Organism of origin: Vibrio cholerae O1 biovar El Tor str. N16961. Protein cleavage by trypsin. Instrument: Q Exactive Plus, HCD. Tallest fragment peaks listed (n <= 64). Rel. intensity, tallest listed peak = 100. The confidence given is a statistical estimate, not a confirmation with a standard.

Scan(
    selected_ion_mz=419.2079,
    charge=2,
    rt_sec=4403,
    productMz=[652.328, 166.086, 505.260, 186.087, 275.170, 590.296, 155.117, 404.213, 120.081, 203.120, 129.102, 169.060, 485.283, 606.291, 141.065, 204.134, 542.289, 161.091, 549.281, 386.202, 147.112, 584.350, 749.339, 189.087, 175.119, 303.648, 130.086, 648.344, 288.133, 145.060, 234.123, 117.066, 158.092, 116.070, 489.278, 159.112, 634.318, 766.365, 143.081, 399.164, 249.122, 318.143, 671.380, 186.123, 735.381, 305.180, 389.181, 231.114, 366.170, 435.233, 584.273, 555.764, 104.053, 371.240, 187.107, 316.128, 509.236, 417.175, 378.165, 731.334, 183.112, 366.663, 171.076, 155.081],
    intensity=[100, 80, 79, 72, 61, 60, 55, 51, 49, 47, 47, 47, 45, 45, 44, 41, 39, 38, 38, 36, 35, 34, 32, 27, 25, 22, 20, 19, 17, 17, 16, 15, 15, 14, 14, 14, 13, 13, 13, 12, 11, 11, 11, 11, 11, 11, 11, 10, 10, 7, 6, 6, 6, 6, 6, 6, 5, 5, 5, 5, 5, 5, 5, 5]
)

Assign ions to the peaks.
{"147.112": "y1+", "204.134": "y2+", "275.170": "y3+", "404.213": "y4+", "505.260": "y5+", "652.328": "y6+", "766.365": "y7+", "186.087": "b2+", "129.102": "y1-H2O+", "130.086": "y1-NH3+", "186.123": "y2-H2O+", "187.107": "y2-NH3+", "386.202": "y4-H2O+", "634.318": "y6-H2O+", "749.339": "y7-NH3+", "169.060": "b2-NH3+", "316.128": "b3-NH3+", "417.175": "b4-NH3+", "158.092": "a2+", "231.114": "int. FT-H2O", "249.122": "int. FT", "378.165": "int. FTE", "120.081": "imm F"}

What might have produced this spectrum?
ANFTEAGK
Chance of being right: 0.99
Alternative assignments: none found

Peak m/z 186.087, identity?
The peak at m/z 186.087 belongs to b2+, i.e. the first 2 residues (AN), charge 1+.

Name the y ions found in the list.
y1, y2, y3, y4, y5, y6 and y7.

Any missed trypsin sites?
Zero.

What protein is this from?
Transcriptional regulator, LysR family (VC_A0575, Q9KM14), residues 59 to 66.